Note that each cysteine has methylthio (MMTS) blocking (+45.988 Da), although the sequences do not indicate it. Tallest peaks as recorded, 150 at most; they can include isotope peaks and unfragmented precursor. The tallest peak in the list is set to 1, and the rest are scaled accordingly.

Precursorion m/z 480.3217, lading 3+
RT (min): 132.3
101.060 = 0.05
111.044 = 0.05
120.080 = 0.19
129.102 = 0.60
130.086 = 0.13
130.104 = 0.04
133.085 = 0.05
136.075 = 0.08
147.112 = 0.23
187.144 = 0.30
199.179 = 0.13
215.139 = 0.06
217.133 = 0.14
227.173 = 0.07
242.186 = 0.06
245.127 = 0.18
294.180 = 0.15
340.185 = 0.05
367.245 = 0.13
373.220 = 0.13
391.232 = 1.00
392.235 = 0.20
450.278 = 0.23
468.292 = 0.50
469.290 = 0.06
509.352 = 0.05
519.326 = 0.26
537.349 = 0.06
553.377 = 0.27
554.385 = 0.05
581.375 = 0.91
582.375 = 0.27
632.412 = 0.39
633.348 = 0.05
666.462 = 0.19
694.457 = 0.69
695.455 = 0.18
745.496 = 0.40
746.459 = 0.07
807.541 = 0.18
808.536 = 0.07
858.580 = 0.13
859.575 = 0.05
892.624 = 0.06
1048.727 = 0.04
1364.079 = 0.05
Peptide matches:
- RPLTLLLLKPFK - 99%
Elemental formula: C71H123N17O14 | Mass error: -0.2 ppm | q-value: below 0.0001 | Source protein: Endoplasmic reticulum transmembrane protein 3 (YET3, Q07451) | Residues: 32-43 | Neutral mass: 1437.943 Da | Residues whose order the peaks leave open: R1-L3
Matched peaks: immonium F = 120.080, y1-H2O+ = 129.102, y1-NH3+ = 130.086, y1-H2O+ 13C = 130.104, y1+ = 147.112, internal-LT-CO = 187.144, internal-LL-CO = 199.179, internal-LT = 215.139, internal-PF-CO = 217.133, internal-LL = 227.173, internal-LK = 242.186, internal-PF = 245.127, y2+ = 294.180, b3+ = 367.245, y3-H2O+ = 373.220, y3+ = 391.232, y3+ 13C = 392.235, b4-H2O+ = 450.278, b4+ = 468.292, y4+ = 519.326, a5+ = 553.377, a5+ 13C = 554.385, b5+ = 581.375, b5+ 13C = 582.375, y5+ = 632.412, a6+ = 666.462, b6+ = 694.457, b6+ 13C = 695.455, y6+ = 745.496, b7+ = 807.541, y7+ = 858.580, b9+ = 1048.727

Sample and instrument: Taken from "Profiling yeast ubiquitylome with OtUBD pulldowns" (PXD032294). Organism: Saccharomyces cerevisiae. Sample conditions: material: whole cell lysate, affinity pulldown eluate; medium: YPD; time: mid-exponential phase. Proteolysis was carried out with trypsin. Instrument for these spectra: Q Exactive.